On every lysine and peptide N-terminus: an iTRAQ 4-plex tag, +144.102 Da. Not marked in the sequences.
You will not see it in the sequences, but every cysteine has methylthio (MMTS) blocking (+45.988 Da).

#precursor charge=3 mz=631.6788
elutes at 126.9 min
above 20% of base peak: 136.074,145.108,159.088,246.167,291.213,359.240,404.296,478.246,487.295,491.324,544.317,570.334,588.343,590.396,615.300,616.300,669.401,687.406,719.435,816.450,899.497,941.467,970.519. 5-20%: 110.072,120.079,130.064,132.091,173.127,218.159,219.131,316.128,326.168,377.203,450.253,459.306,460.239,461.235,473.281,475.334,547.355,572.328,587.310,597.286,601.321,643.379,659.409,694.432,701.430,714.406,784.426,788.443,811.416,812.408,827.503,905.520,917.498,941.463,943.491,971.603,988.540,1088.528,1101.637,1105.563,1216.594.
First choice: TLQTVETAWEVSLK
P(correct): 99%
Monoisotopic mass: 1892.0499 Da
Explained intensity: 61%
Cleavages seen: 12 of 13
Measured neutral mass: 1892.015 Da
Order taken from the database: T1-L2
Assigned peaks: whole tag 145.108, immonium W 159.088, a1 218.159, y3 2+ 246.167, y1 291.213, int(WE) 316.128, b2 359.240, y2 404.296, a3 459.306, b3 487.295, y3 491.324, b4-H2O 570.334, b4 588.343, y4 590.396, b5-H2O 669.401, b5 687.406, y5-H2O 701.430, y5 719.435, b6 816.450, b7-H2O 899.497, y6 905.520, b7 917.498, b8-H2O 970.519, b8 988.540

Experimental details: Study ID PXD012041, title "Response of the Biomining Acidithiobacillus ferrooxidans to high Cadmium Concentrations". The sample derives from Acidithiobacillus ferrooxidans ATCC 53993. The proteins were cleaved with trypsin. The data come from TripleTOF 5600.